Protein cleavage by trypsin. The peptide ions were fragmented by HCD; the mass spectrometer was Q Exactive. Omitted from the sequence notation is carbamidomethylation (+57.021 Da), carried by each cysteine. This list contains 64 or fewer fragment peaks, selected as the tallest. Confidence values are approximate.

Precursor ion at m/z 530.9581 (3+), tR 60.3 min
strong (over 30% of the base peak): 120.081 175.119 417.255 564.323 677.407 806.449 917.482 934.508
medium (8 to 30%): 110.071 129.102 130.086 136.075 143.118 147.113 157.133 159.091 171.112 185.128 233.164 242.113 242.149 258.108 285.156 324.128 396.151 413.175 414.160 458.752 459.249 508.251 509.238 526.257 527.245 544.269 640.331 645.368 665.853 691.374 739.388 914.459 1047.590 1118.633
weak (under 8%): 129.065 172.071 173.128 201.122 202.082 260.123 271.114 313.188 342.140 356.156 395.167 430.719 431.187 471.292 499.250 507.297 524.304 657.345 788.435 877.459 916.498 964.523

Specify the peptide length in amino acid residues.
13 amino acid residues.

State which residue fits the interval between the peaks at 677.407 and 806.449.
The residue mass of glutamate (E) is 129.043, which matches the gap of 129.042.

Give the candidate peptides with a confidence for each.
- IGNSTAIQELFK[GG]R (confident)

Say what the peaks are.
120.081 immonium F, 143.118 a2, 157.133 AI-CO internal, 171.112 b2, 172.071 GN internal, 175.119 y1, 185.128 AI internal, 202.082 NS internal, 242.113 STA-H2O internal, 242.149 IQ internal, 258.108 QE internal, 260.123 STA internal, 285.156 b3, 313.188 AIQ internal, 417.255 y2, 458.752 y6-H2O++, 459.249 y6-H2O++ iso1, 524.304 y7++, 526.257 b6-H2O, 527.245 b6-NH3, 544.269 b6, 564.323 y3, 640.331 b7-NH3, 677.407 y4, 739.388 y12++, 788.435 y5-H2O, 806.449 y5, 914.459 b9, 916.498 y6-H2O, 917.482 y6-NH3, 934.508 y6, 1047.590 y7, 1118.633 y8

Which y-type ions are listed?
y1, y2, y3, y4, y5, y6, y7, y8 and y12.

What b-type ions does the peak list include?
b2, b3, b6 and b9.

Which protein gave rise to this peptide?
Tubulin beta-3 chain (Tubb3, Q9ERD7), residues 368 to 380; the same sequence is also encoded elsewhere (other genes: 6).

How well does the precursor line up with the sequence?
The theoretical m/z is 530.9581, which gives an error of -0.1 ppm.